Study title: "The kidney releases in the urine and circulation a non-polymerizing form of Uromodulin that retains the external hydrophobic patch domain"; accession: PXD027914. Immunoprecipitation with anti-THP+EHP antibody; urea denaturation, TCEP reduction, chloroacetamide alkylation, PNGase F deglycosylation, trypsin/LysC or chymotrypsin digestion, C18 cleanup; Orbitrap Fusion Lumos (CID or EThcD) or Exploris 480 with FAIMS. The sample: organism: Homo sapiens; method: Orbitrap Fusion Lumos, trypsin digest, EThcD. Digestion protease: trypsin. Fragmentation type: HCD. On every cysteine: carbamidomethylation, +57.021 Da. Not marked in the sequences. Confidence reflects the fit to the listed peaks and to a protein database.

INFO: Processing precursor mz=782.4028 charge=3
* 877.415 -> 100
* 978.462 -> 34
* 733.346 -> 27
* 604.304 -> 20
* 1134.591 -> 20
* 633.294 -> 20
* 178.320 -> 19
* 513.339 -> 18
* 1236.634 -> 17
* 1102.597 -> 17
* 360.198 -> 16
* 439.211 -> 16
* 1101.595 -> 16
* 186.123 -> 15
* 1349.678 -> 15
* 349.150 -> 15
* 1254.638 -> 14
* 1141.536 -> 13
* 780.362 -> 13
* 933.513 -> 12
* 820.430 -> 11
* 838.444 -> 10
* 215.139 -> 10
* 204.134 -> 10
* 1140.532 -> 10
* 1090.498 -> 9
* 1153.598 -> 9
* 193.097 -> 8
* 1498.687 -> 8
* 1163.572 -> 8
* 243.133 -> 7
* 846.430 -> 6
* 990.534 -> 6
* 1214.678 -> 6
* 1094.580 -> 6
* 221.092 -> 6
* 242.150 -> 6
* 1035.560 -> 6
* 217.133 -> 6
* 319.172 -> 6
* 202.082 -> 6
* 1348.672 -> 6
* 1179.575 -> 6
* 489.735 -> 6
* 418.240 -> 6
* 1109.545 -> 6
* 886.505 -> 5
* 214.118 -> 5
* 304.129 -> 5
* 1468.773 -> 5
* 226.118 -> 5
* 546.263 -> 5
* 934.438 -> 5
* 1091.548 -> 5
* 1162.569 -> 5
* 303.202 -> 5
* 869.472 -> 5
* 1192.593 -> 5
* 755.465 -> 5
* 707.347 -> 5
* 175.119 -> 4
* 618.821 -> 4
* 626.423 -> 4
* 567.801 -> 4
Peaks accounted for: 175.119 (y1), 360.198 (y3), 546.263 (y5), 633.294 (y6), 780.362 (y7), 877.415 (y8), 439.211 (y8++), 978.462 (y9), 489.735 (y9++), 1091.548 (y10), 1192.593 (y11), 202.082 (b2), 707.347 (b7), 820.430 (b8), 933.513 (b9), 990.534 (b10), 1153.598 (b11), 1254.638 (b12), 1468.773 (b14), 1236.634 (b12-H2O), 618.821 (b12-H2O++), 215.139 (int TI)
Leading candidate: SNPTIHGIIGYTITPFSADGQR (prob. 0.99)
Modifications: none | Error: +2.3 ppm | Explained intensity: 45% | Bonds covered: 14 of 21 | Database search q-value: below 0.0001
Apparently also in the isolation window: GYQISQMELPIVGK [z=2] - 204.134 (y2), 221.092 (b2), 303.202 (y3), 349.150 (b3), 513.339 (y5), 626.423 (y6), 755.465 (y7), 886.505 (y8), 1101.595 (y10), 1214.678 (y11)